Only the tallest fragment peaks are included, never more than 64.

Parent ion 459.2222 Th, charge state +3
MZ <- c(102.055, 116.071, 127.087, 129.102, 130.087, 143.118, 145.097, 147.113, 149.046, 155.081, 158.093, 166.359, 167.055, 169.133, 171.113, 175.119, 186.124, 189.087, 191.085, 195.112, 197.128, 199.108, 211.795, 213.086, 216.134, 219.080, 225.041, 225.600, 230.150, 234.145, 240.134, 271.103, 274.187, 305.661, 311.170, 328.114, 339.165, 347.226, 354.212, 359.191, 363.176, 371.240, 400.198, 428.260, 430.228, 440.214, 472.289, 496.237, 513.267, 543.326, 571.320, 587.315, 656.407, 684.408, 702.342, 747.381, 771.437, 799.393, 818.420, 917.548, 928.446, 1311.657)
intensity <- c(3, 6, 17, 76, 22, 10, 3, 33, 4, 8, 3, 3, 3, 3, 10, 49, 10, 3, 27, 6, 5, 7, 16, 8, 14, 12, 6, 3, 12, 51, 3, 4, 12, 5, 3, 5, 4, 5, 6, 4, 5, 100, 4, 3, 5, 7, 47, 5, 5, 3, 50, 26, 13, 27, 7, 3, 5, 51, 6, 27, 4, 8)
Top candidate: M(ox)ATKEPDDTPVR
Certainty: confident, 99%
Runners-up: none in contention
Modified residues: oxidation on M1 | Chemical formula: C56H94N16O22S | Backbone bonds with an ion: 8 of 11 | Protein match: DEAD-box ATP-dependent RNA helicase CshA (cshA, P96614) | Species: Bacillus subtilis | Observed mass: 1374.645 Da
Peak annotations: 371.240 [y3], 799.393 [y7], 175.119 [y1], 472.289 [y4], 191.085 [a2], 587.315 [y5], 219.080 [b2], 274.187 [y2], 186.124 [y3^2], 155.081 [b2-64], 702.342 [y6], 354.212 [y3-17], 513.267 [b5-64], 328.114 [internal-PDD], 430.228 [internal-ATKE], 359.191 [internal-TKE], 400.198 [y7^2], 158.093 [y1-17], 102.055 [imm E]

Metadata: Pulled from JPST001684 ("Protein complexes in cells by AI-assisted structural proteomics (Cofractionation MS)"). Sample organism: Bacillus subtilis subsp. subtilis str. 168. Experimental condition: strain: 168. The enzyme used for digestion was trypsin. Data acquired on Q Exactive.